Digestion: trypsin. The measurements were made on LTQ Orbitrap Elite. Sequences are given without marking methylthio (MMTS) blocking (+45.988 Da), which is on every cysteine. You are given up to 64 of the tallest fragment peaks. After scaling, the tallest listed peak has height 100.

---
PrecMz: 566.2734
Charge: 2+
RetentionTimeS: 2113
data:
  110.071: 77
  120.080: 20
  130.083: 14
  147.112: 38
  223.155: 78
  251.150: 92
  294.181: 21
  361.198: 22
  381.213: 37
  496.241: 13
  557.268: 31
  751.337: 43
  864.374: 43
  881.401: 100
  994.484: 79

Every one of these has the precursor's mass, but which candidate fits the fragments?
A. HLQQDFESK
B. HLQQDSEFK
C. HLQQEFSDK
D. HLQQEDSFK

Choice D (HLQQEDSFK).

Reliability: confident, 99%
Marked peaks:
ion	m/z
immonium H	110.07
immonium F	120.08
y1	147.11
a2	223.16
b2	251.15
y2	294.18
b3-18	361.20
y3	381.21
y4	496.24
precursor-18^2+	557.27
b6	751.34
y7-17	864.37
y7	881.40
y8	994.48